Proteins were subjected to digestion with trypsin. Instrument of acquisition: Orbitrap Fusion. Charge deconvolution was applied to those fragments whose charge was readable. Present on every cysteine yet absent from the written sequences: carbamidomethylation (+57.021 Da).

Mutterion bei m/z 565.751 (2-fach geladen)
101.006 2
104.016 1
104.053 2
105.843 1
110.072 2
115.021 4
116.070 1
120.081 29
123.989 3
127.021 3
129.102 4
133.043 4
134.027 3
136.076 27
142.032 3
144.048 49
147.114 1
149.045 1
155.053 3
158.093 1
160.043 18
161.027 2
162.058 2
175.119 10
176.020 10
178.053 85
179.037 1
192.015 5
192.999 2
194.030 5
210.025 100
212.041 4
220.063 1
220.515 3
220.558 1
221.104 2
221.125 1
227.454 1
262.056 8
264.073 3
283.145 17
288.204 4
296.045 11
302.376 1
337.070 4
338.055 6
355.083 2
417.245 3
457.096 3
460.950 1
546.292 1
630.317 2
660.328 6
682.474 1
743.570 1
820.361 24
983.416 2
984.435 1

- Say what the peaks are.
  - y1, 175.119
- y2, 288.204
- y3, 417.245
- y4, 546.292
- y5, 660.328
- y6, 820.361
- y7, 983.416
- y1-17, 158.093
- a2, 283.145
- imm(F), 120.081
- imm(C(cam)), 133.043
- imm(Y), 136.076

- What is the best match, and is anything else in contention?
  FYCNEELR
ID confidence: near certain

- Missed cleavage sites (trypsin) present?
  No missed cleavages.

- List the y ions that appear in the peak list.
  y1, y2, y3, y4, y5, y6 and y7.